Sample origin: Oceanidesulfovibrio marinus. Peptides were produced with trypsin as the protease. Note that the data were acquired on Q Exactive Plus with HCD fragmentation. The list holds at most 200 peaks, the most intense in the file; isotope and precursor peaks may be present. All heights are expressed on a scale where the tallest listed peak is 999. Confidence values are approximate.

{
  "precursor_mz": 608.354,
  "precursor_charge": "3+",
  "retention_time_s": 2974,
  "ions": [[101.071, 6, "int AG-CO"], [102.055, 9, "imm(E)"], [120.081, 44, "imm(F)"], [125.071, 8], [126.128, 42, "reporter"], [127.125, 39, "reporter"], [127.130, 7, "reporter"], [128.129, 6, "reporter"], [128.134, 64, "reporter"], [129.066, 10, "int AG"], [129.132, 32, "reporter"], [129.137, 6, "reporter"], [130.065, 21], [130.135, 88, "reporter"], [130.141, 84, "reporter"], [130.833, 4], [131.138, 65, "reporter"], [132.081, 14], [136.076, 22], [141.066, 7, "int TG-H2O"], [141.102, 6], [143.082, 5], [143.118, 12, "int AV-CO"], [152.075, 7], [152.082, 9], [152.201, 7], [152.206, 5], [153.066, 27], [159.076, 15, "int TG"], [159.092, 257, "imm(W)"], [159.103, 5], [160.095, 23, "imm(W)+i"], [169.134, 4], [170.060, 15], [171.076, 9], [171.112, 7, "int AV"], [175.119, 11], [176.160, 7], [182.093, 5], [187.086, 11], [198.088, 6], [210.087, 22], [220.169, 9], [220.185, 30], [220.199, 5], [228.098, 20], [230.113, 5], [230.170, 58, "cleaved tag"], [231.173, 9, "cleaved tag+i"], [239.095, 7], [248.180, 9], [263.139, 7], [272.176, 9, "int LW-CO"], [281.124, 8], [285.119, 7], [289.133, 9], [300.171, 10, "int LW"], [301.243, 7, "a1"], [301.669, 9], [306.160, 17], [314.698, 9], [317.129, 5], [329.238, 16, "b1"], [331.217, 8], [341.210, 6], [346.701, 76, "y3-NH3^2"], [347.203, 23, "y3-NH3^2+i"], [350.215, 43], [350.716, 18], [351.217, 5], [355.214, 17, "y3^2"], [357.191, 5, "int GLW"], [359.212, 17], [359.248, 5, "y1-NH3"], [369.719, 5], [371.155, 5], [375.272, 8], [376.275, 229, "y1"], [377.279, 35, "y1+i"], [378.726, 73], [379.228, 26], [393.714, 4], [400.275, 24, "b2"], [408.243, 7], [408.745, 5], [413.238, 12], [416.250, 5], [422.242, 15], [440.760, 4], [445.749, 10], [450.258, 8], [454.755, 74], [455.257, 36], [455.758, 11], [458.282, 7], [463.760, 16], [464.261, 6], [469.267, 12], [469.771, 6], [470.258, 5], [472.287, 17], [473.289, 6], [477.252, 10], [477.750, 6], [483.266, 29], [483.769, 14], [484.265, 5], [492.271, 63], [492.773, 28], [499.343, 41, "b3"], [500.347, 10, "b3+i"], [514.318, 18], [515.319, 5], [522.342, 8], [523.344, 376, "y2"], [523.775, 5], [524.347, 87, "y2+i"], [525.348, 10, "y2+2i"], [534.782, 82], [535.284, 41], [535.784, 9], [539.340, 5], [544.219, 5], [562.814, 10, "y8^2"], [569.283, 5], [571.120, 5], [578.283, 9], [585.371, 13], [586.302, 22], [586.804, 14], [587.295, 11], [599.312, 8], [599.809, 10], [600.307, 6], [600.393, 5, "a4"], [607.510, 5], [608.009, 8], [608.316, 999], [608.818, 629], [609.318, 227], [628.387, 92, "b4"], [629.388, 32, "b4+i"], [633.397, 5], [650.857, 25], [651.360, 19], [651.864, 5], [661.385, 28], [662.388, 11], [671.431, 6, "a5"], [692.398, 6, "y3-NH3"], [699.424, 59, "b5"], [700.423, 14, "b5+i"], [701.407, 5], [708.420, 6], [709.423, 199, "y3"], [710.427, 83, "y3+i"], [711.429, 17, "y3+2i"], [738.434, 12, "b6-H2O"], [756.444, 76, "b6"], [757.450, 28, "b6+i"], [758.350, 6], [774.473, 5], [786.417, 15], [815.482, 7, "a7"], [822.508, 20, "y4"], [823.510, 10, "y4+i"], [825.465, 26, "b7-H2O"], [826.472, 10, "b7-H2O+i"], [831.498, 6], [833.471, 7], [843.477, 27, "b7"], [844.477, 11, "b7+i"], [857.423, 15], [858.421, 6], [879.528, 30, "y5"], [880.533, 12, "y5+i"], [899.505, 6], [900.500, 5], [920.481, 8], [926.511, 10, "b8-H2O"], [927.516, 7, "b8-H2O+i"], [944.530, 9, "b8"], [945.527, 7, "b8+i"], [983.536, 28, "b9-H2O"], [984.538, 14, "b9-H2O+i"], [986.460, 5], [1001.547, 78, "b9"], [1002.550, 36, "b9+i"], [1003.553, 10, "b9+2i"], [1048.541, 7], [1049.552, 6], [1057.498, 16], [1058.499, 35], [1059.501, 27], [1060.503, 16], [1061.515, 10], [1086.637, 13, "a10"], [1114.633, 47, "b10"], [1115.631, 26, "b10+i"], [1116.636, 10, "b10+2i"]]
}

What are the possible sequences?
(tmt)-VAVEAGSTGLWFK(tmt)
Certainty: 0.99
Other contenders: none

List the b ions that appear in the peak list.
b1, b2, b3, b4, b5, b6, b7, b8, b9 and b10.